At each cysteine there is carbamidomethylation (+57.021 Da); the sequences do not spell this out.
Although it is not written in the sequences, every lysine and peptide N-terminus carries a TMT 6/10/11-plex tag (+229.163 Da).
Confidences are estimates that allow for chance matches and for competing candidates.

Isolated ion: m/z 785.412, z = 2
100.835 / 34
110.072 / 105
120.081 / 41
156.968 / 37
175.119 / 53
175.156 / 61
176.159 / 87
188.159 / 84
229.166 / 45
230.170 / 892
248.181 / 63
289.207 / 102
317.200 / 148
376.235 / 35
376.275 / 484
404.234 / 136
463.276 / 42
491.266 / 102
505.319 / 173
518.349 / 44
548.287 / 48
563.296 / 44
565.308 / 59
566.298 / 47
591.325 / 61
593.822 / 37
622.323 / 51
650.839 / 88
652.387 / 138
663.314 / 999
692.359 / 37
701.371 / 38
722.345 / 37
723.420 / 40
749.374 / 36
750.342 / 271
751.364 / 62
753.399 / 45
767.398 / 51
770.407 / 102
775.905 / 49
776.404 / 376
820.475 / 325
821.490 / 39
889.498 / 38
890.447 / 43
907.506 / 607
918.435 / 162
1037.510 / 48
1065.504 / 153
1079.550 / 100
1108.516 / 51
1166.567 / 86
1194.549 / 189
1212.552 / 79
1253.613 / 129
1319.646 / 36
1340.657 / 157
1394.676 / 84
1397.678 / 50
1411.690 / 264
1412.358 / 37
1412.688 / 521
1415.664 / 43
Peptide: SSSGDSPAFEK - confident, 99%
Modifications: only the fixed ones
Monoisotopic mass: 1568.8088 Da
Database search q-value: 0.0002
Protein's organism: Gallus gallus
Order not shown by the fragments: none
Assignments:
663.314 → b5+
230.170 → intact tag
907.506 → y6+
376.275 → y1+
776.404 → p-H2O++
820.475 → y5+
750.342 → b6+
1194.549 → b10+
505.319 → y2+
918.435 → b8+
1065.504 → b9+
317.200 → b1+
652.387 → y3+
404.234 → b2+
1253.613 → y10+
289.207 → a1+
491.266 → b3+
1079.550 → y8+
548.287 → b4+
1037.510 → a9+
890.447 → a8+
463.276 → a3+
120.081 → Imm-F
723.420 → y4+
889.498 → y6-H2O+
376.235 → a2+

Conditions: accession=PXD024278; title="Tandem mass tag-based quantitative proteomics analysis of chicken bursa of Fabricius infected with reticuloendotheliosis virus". The biological material was derived from Gallus gallus. Digest: trypsin. For these measurements the instrument was Q Exactive Plus and fragmentation was done by HCD.